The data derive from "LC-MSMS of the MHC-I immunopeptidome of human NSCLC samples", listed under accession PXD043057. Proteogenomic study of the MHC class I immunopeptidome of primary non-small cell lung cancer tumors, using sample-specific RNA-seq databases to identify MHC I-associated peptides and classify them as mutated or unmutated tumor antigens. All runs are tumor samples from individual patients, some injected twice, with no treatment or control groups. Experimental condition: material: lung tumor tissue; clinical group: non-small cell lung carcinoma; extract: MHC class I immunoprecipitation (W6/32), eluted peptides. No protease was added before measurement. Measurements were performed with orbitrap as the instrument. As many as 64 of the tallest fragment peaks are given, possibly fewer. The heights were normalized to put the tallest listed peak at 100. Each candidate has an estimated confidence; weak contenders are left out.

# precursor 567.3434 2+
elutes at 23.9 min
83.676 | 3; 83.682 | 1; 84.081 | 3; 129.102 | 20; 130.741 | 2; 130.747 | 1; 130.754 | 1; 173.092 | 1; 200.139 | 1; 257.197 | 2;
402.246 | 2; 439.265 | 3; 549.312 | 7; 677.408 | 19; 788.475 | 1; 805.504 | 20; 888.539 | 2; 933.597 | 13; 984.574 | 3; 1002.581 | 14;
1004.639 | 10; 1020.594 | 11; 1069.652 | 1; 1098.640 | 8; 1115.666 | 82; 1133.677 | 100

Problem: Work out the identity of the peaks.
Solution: K-NH3 immonium at 84.081, a2 at 173.092, y3 at 402.246, b4-H2O at 439.265, y4 at 549.312, y5 at 677.408, y6-NH3 at 788.475, y6 at 805.504, b7 at 888.539, y7 at 933.597, b8-H2O at 984.574, b8 at 1002.581, y8 at 1004.639, parent at 1133.677

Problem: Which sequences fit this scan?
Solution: EAKKKFRNL, very strong

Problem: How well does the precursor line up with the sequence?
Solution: Error in ppm: +0.5 (calculated m/z 567.3431).